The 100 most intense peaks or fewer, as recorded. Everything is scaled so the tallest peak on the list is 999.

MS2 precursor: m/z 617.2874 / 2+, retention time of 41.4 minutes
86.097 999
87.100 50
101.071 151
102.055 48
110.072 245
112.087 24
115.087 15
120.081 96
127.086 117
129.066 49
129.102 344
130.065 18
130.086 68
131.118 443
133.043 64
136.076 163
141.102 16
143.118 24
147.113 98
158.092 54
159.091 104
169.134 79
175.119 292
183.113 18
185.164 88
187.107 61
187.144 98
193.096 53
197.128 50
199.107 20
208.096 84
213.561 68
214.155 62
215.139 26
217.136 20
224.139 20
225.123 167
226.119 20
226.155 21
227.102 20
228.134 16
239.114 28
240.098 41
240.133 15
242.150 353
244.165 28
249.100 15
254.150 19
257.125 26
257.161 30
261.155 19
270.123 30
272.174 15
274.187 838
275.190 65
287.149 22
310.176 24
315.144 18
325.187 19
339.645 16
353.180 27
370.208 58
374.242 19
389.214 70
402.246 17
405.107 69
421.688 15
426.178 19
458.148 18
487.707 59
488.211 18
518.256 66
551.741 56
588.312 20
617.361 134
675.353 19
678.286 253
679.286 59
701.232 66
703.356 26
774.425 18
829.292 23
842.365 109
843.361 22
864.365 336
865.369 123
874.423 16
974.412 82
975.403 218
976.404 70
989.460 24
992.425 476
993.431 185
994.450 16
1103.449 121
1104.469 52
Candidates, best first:
1) LQQWC[Carbamidomethyl]EDVR, 0.99
Chemical formula: C52H80N16O17S
Theoretical neutral mass: 1232.5608 Da
Precursor error: -0.5 ppm
Bonds covered: 7 of 8
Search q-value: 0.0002
Protein: 26S proteasome non-ATPase regulatory subunit 13 (DPMN_040898, A0A9D4CXK3)
Location: 355-363
Precursor neutral mass: 1232.560 Da
Identified fragments:
mz,ion
86.097,L/I immonium
274.187,y2
992.425,y7
242.150,b2
864.365,y6
175.119,y1
678.286,y5
975.403,y7-NH3
993.431,y7 isotope
225.123,b2-NH3
101.071,Q immonium
865.369,y6 isotope
1103.449,y8-NH3
159.091,W immonium
974.412,y7-H2O
389.214,y3
976.404,y7-NH3 isotope
405.107,C[Carbamidomethyl]ED internal
518.256,y4
275.190,y2 isotope
133.043,C(cam) immonium
214.155,a2
679.286,y5 isotope
487.707,y7-H2O++
370.208,b3
551.741,y8-H2O++
158.092,y1-NH3
87.100,L/I immonium isotope
102.055,E immonium
257.161,y2-NH3
353.180,b3-NH3
257.125,QQ internal
112.087,R-NH3 immonium
287.149,QW-CO internal
224.139,b2-H2O
488.211,y7-H2O++ isotope
315.144,QW internal
339.645,y5++

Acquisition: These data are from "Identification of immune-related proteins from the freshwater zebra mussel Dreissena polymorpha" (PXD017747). Taxon: Dreissena polymorpha. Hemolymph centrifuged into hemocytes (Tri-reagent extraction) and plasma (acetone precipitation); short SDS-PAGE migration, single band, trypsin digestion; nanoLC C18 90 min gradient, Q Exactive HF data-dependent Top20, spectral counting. Peptides were generated by digestion with trypsin. The instrument used was Q Exactive HF.